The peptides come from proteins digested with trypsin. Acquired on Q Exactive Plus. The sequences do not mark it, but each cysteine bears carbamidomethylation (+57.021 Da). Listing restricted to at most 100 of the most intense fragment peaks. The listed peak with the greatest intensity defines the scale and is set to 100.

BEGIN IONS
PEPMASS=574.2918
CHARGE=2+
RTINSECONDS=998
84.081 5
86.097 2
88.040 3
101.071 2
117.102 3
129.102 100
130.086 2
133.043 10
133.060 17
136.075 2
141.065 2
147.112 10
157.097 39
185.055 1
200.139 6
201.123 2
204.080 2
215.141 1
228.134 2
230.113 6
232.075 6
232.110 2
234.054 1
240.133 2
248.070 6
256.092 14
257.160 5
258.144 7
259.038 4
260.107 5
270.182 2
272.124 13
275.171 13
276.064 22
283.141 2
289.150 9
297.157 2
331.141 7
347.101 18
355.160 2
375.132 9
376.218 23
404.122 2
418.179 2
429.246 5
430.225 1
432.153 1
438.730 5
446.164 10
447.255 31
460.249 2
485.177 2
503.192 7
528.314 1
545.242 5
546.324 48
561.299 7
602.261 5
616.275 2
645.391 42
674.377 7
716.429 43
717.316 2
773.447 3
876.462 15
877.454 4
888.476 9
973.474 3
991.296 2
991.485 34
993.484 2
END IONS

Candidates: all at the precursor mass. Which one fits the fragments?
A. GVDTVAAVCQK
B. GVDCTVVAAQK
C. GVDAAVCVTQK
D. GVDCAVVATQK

Candidate D. Matches (b and y ions) = 7 for A, 9 for B, 8 for C and 15 for D.

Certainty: confident
Peak assignments: y1 147.112, y2 275.171, y3 376.218, y4 447.255, y5 546.324, y6 645.391, y7 716.429, y8 876.462, y8^2 438.730, y9 991.485, b2 157.097, b3 272.124, b4 432.153, b5 503.192, b6 602.261, y1-NH3 130.086, y2-H2O 257.160, y2-NH3 258.144, y4-H2O 429.246, y4-NH3 430.225, y5-H2O 528.314, y9-H2O 973.474, b5-H2O 485.177, a2 129.102, int CA-CO 204.080, int TQ 230.113, int CA 232.075, int DC-CO 248.070, int AVV 270.182, int DC 276.064, int CAV 331.141, int DCA 347.101, int VDC 375.132, K-NH3 immonium 84.081, D immonium 88.040, Q immonium 101.071, C(cam) immonium 133.043